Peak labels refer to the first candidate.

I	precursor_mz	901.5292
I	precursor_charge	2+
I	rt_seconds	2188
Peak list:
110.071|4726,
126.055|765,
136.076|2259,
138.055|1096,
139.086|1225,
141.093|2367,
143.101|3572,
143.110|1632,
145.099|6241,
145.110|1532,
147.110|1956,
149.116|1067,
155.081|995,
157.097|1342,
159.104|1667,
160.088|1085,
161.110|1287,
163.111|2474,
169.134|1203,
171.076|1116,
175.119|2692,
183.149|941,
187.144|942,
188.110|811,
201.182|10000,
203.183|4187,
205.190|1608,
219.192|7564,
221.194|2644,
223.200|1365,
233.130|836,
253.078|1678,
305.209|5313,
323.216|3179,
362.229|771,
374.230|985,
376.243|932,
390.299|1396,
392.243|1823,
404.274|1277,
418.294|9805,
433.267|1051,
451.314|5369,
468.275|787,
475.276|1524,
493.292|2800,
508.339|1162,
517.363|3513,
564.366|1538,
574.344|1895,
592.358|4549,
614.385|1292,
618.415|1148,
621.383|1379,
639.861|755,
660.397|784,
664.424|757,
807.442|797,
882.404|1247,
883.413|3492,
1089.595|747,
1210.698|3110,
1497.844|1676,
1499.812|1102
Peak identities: 451.31 (y1); 614.39 (y2); 1210.70 (y8); 392.24 (b1); 493.29 (b2); 592.36 (b3); 1089.60 (b8); 475.28 (b2-H2O); 574.34 (b3-H2O); 564.37 (a3); 136.08 (immonium Y)
Best candidate: [iTRAQ8plex]-STVPIASEVYK[iTRAQ8plex]
Probability: 0.99
Also possible: nothing close
Calculated mass: 1801.0447 Da; Precursor mass error: -0.5 ppm; Intensity explained: 19%; Bonds covered: 6 of 10; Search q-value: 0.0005; Species: Penaeus vannamei; Observed mass: 1801.044 Da; Residues whose order the peaks leave open: P4-E8

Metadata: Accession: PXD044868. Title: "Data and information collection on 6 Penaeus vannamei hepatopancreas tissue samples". Sample from Penaeus vannamei. Protease used: trypsin. Spectra from Q Exactive HF.